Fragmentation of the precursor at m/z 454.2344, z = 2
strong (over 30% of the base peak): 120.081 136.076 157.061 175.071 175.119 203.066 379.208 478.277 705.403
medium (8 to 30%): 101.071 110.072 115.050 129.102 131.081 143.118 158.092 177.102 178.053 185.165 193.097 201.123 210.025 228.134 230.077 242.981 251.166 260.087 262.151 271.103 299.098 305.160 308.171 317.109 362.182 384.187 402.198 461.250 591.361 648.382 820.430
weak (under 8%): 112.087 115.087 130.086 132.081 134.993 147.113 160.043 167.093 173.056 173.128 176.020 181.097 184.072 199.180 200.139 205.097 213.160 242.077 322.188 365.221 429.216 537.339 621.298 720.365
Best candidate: SDGGIVGFR
Reliability: 0.99
Also possible: none found
Mods: none
Formula: C39H62N12O13
Precursor error: -1.9 ppm
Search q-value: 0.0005
Peak labels: 175.119 -> y(1) +R, 322.188 -> y(2) +F, 379.208 -> y(3) +G, 478.277 -> y(4) +V, 591.361 -> y(5) +I, 648.382 -> y(6) +G, 705.403 -> y(7) +G, 820.430 -> y(8) +D, 203.066 -> b(2) +SD, 260.087 -> b(3) +G, 317.109 -> b(4) +G, 158.092 -> y(1)-NH3, 305.160 -> y(2)-NH3, 362.182 -> y(3)-NH3, 461.250 -> y(4)-NH3, 242.077 -> b(3)-H2O, 299.098 -> b(4)-H2O, 175.071 -> a(2), 115.050 -> int. GG, 173.056 -> int. DG, 177.102 -> int. GF-CO, 185.165 -> int. IV-CO, 205.097 -> int. GF, 213.160 -> int. IV, 228.134 -> int. GGI, 230.077 -> int. DGG, 112.087 -> immonium R-NH3, 120.081 -> immonium F

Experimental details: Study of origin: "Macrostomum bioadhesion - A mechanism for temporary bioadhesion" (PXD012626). In terms of species, the sample is from Macrostomum lignano. Experimental condition: strain: DV1; material: adhesive footprints. The protein sample was treated with trypsin for digestion. Spectra were acquired by HCD fragmentation; the instrument was Q Exactive.